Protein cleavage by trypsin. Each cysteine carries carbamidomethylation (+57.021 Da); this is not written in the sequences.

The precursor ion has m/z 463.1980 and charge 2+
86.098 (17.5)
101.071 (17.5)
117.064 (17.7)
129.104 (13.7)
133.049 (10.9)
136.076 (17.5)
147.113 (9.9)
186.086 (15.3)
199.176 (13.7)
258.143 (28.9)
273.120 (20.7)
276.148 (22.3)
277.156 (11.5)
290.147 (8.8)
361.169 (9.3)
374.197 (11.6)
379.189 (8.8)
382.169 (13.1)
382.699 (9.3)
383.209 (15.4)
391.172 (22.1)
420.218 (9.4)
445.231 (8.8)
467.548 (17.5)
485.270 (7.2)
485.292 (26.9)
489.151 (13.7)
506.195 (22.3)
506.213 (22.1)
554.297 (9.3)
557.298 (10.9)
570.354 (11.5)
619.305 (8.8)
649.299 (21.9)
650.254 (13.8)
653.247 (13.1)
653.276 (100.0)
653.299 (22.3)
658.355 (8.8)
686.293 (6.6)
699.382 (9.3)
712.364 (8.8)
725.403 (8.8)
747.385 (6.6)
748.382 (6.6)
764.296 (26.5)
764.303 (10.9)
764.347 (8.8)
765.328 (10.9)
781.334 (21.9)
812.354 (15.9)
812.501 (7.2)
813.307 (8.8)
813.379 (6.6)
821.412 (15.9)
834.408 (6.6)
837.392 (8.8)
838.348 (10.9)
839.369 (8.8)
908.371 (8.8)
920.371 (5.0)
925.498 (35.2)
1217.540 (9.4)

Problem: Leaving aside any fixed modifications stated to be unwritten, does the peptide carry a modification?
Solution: No reportable modification.

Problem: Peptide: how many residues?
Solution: The peptide has 8 residues.

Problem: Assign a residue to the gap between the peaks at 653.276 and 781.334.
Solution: The step is 128.058; glutamine (Q) has residue mass 128.059 and matches it.

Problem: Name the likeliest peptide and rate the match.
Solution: SGQFDDEK [99%]

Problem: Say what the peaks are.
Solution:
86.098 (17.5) [?]
101.071 (17.5) [imm(Q)]
117.064 (17.7) [a(2)]
129.104 (13.7) [?]
133.049 (10.9) [?]
136.076 (17.5) [?]
147.113 (9.9) [y(1)]
186.086 (15.3) [?]
199.176 (13.7) [?]
258.143 (28.9) [y(2)-H2O]
273.120 (20.7) [b(3)]
276.148 (22.3) [?]
277.156 (11.5) [?]
290.147 (8.8) [?]
361.169 (9.3) [?]
374.197 (11.6) [?]
379.189 (8.8) [?]
382.169 (13.1) [y(6)-H2O++]
382.699 (9.3) [?]
383.209 (15.4) [?]
391.172 (22.1) [y(6)++]
420.218 (9.4) [?]
445.231 (8.8) [?]
467.548 (17.5) [?]
485.270 (7.2) [?]
485.292 (26.9) [?]
489.151 (13.7) [?]
506.195 (22.3) [?]
506.213 (22.1) [y(4)]
554.297 (9.3) [?]
557.298 (10.9) [?]
570.354 (11.5) [?]
619.305 (8.8) [?]
649.299 (21.9) [?]
650.254 (13.8) [b(6)]
653.247 (13.1) [?]
653.276 (100.0) [y(5)]
653.299 (22.3) [?]
658.355 (8.8) [?]
686.293 (6.6) [?]
699.382 (9.3) [?]
712.364 (8.8) [?]
725.403 (8.8) [?]
747.385 (6.6) [?]
748.382 (6.6) [?]
764.296 (26.5) [?]
764.303 (10.9) [y(6)-NH3]
764.347 (8.8) [?]
765.328 (10.9) [?]
781.334 (21.9) [y(6)]
812.354 (15.9) [?]
812.501 (7.2) [?]
813.307 (8.8) [?]
813.379 (6.6) [?]
821.412 (15.9) [?]
834.408 (6.6) [?]
837.392 (8.8) [?]
838.348 (10.9) [y(7)]
839.369 (8.8) [?]
908.371 (8.8) [?]
920.371 (5.0) [?]
925.498 (35.2) [?]
1217.540 (9.4) [?]

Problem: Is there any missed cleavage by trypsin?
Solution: None present.

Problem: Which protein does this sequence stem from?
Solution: Cytochrome oxidase maturation protein, cbb3-type (B0X56_04640, A0ABD6QX00, Helicobacter pylori), residues 30 to 37 (other genes whose proteins hold it: 2).

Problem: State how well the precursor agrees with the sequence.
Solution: Error in ppm: -1.1 (calculated m/z 463.1985).

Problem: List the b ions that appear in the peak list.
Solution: b3 and b6.